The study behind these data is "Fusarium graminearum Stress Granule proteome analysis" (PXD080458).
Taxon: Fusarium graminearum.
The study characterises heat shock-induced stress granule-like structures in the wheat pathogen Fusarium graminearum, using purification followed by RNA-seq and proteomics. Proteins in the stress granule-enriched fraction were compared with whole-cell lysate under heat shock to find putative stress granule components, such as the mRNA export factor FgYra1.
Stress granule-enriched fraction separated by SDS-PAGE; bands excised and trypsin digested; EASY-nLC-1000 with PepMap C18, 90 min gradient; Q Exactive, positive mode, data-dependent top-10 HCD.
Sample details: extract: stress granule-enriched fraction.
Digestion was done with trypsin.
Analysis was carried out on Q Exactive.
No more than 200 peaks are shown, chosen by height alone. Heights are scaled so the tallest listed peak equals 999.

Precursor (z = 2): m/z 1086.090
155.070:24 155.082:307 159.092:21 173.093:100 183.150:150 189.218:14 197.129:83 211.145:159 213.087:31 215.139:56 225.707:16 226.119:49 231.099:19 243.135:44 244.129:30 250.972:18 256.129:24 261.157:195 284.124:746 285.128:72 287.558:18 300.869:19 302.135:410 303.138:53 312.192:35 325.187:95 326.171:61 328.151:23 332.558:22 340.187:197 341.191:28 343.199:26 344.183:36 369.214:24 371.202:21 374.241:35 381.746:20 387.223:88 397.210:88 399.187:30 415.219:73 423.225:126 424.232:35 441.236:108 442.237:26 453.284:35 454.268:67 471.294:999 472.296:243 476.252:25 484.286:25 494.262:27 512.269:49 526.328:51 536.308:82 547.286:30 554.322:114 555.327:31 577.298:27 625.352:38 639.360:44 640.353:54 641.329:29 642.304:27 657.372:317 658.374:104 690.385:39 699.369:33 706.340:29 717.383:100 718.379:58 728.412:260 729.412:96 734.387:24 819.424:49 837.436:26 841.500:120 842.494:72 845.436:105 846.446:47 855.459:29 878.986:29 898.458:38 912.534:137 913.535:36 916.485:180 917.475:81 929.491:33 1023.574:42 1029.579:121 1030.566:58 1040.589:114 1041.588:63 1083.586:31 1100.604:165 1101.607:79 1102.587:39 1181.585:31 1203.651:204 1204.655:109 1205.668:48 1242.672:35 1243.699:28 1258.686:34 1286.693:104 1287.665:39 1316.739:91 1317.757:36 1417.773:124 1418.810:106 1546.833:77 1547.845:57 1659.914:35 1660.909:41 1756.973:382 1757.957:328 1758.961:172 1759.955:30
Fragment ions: y2 +NK at 261.157; y3 +L at 374.241; y4 +P at 471.294; y5 +W at 657.372; y6 +A at 728.412; y7 +I at 841.500; y8 +A at 912.534; y9 +Q at 1040.589; y10 +Y at 1203.651; y11 +L at 1316.739; y12 +T at 1417.773; y13 +E at 1546.833; y14 +L at 1659.914; y15 +P at 1756.973; y15 2+ at 878.986; b2 +AT at 173.093; b3 +E at 302.135; b4 +I at 415.219; b5 +P at 512.269; b6 +L at 625.352; b8 +ET at 855.459; y2-NH3 at 244.129; y4-H2O at 453.284; y4-NH3 at 454.268; y5-NH3 at 640.353; y9-NH3 at 1023.574; b2-H2O at 155.082; b3-H2O at 284.124; b4-H2O at 397.210; b5-H2O at 494.262; b8-H2O at 837.436; a4 at 387.223; int. IP-CO at 183.150; int. TL-H2O at 197.129; int. IP at 211.145; int. TE-H2O at 213.087; int. TL at 215.139; int. TE at 231.099; int. EI at 243.135; int. PLN at 325.187; int. TEI-H2O at 326.171; int. EIP at 340.187; int. TEI at 344.183; int. TEIP at 441.236; int. LYQA at 476.252; int. PLETL at 554.322; int. PLETLY at 717.383; imm W at 159.092; b3-H2O isotope at 285.128; b3 isotope at 303.138; int. EIP isotope at 341.191; int. TEIP isotope at 442.237; y4 isotope at 472.296; int. PLETL isotope at 555.327; y5 isotope at 658.374; y6 isotope at 729.412; y8 isotope at 913.535; y9 isotope at 1041.588; y10 isotope at 1204.655; y10 2nd isotope at 1205.668; y13 isotope at 1547.845; y14 isotope at 1660.909
Best hit: ATEIPLETLYQAIAWPLNK (prob. 0.99)
Mods: none; Formula: C102H159N23O29; Bond coverage: 16 of 18; From protein: Eukaryotic translation initiation factor 2 subunit alpha (FUG_LOCUS356207, A0A2H3FK64); Organism: Gibberella zeae; Observed mass: 2170.165 Da; Residues whose order the peaks leave open: A1-T2, N18-K19